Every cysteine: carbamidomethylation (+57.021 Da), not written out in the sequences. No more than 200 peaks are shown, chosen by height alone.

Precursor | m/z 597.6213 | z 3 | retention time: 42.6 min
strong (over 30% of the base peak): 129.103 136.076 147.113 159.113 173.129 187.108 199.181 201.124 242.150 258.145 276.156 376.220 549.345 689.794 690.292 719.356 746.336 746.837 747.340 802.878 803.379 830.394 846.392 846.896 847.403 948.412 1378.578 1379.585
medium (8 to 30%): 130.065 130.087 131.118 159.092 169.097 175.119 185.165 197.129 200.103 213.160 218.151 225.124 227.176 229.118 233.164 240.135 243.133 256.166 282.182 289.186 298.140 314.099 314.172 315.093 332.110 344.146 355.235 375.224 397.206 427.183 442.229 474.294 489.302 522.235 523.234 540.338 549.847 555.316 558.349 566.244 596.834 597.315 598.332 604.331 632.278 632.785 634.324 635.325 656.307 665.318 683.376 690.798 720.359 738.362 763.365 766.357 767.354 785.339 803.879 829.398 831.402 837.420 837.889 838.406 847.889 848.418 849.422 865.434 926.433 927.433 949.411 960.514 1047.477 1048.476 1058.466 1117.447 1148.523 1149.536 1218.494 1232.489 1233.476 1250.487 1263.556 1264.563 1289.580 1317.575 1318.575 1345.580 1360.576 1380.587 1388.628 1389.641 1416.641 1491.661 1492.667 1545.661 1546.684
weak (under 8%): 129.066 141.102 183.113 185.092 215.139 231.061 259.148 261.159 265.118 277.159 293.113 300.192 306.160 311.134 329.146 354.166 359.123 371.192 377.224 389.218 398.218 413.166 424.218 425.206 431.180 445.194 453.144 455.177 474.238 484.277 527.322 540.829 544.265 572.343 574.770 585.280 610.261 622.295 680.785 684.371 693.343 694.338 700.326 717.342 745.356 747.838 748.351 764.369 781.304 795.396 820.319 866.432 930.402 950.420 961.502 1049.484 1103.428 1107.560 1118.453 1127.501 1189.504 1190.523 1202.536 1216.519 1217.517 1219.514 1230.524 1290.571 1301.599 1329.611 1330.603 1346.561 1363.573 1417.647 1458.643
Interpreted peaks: 147.113: y1 +K; 276.156: y2 +E; 375.224: y3 +V; 474.294: y4 +V; 634.324: y5 +C; 785.339: y6 +E[Cation:Na]; 948.412: y7 +Y; 1047.477: y8 +V; 1148.523: y9 +T; 574.770: y9(2+); 1263.556: y10 +D; 632.278: y10(2+); 1378.578: y11 +D; 689.794: y11(2+); 1491.661: y12 +L; 746.336: y12(2+); 802.878: y13(2+) +L; 846.392: y14(2+) +S; 187.108: b2 +VS; 300.192: b3 +L; 1317.575: b11; 1416.641: b12 +V; 129.103: y1-H2O; 130.087: y1-NH3; 258.145: y2-H2O; 930.402: y7-H2O; 1360.576: y11-H2O; 680.785: y11-H2O(2+); 837.889: y14-NH3(2+); 169.097: b2-H2O; 282.182: b3-H2O; 159.113: a2; 173.129: int. SL-CO; 183.113: int. SL-H2O; 199.181: int. LL-CO; 201.124: int. SL; 227.176: int. LL; 229.118: int. LD; 231.061: int. DD; 314.099: int. DDT-H2O; 315.093: int. YE[Cation:Na]; 332.110: int. DDT; 344.146: int. LDD; 431.180: int. DDTV; 445.194: int. LDDT; 136.076: immonium Y; 259.148: y2-H2O iso1; 277.159: y2 iso1; 632.785: y10(2+) iso1; 635.325: y5 iso1; 690.292: y11(2+) iso1; 690.798: y11(2+) iso2; 746.837: y12(2+) iso1; 747.340: y12(2+) iso2; 747.838: y12(2+) iso3; 803.379: y13(2+) iso1; 803.879: y13(2+) iso2; 846.896: y14(2+) iso1; 847.403: y14(2+) iso2; 949.411: y7 iso1; 950.420: y7 iso2; 1048.476: y8 iso1; 1049.484: y8 iso2; 1149.536: y9 iso1; 1264.563: y10 iso1; 1318.575: b11 iso1; 1379.585: y11 iso1; 1380.587: y11 iso2; 1417.647: b12 iso1; 1492.667: y12 iso1
Plausible peptides: {"VSLLDDTVYECVVEK with a sodium ion in place of a proton (+21.982 Da) (unlocalised)": "90%"}
Protein match: Protein 4.1 (EPB41, P11171)
Location: 214-228

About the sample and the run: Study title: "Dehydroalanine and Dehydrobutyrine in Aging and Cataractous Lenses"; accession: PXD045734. Taxon: Homo sapiens. Recorded for this sample: material: lens fiber cells; extract: urea-insoluble fraction. Cleaved with trypsin. Mass spectrometer Q Exactive, fragmentation HCD.